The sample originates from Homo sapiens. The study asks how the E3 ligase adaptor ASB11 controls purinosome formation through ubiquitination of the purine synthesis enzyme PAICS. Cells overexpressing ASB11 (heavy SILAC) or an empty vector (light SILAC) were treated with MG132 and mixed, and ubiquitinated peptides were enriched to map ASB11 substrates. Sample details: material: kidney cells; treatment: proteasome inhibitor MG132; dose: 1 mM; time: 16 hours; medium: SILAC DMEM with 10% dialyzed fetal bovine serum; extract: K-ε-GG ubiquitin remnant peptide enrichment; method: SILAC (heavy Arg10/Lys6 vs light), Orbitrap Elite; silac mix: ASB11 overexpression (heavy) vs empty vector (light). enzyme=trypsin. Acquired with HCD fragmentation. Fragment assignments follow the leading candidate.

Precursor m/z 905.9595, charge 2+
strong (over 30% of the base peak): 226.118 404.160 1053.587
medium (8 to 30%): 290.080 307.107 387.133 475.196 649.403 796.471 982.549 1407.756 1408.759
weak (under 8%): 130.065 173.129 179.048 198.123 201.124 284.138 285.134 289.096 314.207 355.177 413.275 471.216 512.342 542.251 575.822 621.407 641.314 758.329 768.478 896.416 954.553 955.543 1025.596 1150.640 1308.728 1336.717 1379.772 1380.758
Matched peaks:
- y1, 179.048
- y2, 307.107
- y3, 404.160
- y4, 475.196
- y6, 758.329
- b2, 201.124
- b3, 314.207
- b4, 413.275
- b5, 512.342
- b6, 649.403
- b7, 796.471
- b8, 982.549
- b9, 1053.587
- b10, 1150.640
- b10^2, 575.822
- b11, 1336.717
- b12, 1407.756
- y2-18, 289.096
- y2-17, 290.080
- y3-17, 387.133
- a2, 173.129
- a6, 621.407
- a7, 768.478
- a8, 954.553
- a9, 1025.596
- a11, 1308.728
- a12, 1379.772
- internal PQ-28, 198.123
- internal PQ, 226.118
- internal PW, 284.138
- internal HF, 285.134
- internal WAP, 355.177
- internal HFW, 471.216
- internal HFWA, 542.251
- a8 iso1, 955.543
- a12 iso1, 1380.758
- b12 iso1, 1408.759
Likeliest peptide: SLLVVHFWAPWAPQC[Carbamidomethyl] [0.99]
Molecular formula: C88H123N21O19S | Theoretical neutral mass: 1809.9025 Da | Mass error: +1.1 ppm | Cleavages seen: 13 of 14 | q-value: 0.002 | Protein match: Glutaredoxin-3 (GLRX3, O76003) | Residues: 32-46 | Cleavage: one end was not made by the enzyme | Order not shown by the fragments: S1-L2